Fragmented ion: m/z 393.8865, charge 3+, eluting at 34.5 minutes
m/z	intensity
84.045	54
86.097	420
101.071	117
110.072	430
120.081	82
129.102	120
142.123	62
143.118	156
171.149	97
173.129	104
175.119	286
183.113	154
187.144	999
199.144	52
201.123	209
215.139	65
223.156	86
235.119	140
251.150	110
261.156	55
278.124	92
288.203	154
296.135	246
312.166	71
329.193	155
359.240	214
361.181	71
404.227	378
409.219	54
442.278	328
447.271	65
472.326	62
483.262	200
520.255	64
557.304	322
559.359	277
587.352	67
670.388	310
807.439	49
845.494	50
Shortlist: {"TISAHLDLPGR": 0.99}
Theoretical neutral mass: 1178.6408 Da | Error: -2.6 ppm | Matched intensity: 71% | Cleavages seen: 7 of 10 | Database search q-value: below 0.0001 | Protein: Lipid II isoglutaminyl synthase (glutamine-hydrolyzing) subunit MurT (murD, Q0RSZ2) | Organism: Frankia alni | Observed mass: 1178.638 Da | Residues whose order the peaks leave open: T1-I2, S3-A4, P9-G10
Fragment annotation:
ion	m/z
a2	187.14
imm H	110.07
imm L/I	86.10
y7^2+	404.23
y4	442.28
y5	557.30
y6	670.39
y1	175.12
internal SAH	296.14
internal IS	201.12
y9^2+	483.26
y3	329.19
internal IS-18	183.11
internal HL	251.15
internal IS-28	173.13
internal SAH-18	278.12
internal HL-28	223.16
y3-17	312.17
b2	215.14
internal ISAH	409.22

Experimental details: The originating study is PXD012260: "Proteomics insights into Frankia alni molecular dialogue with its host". The specimen is from Frankia alni ACN14a. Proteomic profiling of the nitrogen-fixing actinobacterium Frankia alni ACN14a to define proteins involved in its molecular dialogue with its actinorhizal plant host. Conditions of this sample: strain: ACN14a. For digestion, trypsin was used. Instrument = Q Exactive.